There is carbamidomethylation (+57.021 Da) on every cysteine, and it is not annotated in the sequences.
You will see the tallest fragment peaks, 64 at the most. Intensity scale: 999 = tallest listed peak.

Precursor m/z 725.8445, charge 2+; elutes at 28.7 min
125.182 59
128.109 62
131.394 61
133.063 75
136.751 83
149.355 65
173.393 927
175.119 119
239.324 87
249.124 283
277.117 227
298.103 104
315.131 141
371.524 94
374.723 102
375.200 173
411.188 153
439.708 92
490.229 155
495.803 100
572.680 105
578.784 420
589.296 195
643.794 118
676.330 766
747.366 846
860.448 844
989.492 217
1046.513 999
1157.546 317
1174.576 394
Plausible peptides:
#1 FEQGELASVDAER [99%]
Chemical formula: C61H95N17O24
Theoretical neutral mass: 1449.6736 Da
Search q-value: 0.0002
Species: Ferrimicrobium acidiphilum
Precursor neutral mass: 1449.674 Da
Stretches of unproven order: F1-E2, A11-E12
Peak identities: 175.119 is y1, 375.200 is y3, 490.229 is y4, 589.296 is y5, 676.330 is y6, 747.366 is y7, 860.448 is y8, 989.492 is y9, 1046.513 is y10, 1174.576 is y11, 277.117 is b2, 1157.546 is y11-NH3, 578.784 is y11-H2O²⁺, 643.794 is y12-NH3²⁺, 249.124 is a2, 315.131 is int(EQG)

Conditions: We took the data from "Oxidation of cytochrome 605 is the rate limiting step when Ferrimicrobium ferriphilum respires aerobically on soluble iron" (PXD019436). Sample species: Ferrimicrobium acidiphilum DSM 19497. Recorded for this sample: run type: fraction series; strain: DSM 19497; material: cells; fraction: basic reverse phase fraction 03. The protease here was trypsin. Spectra were acquired by HCD fragmentation; the instrument was Orbitrap Fusion.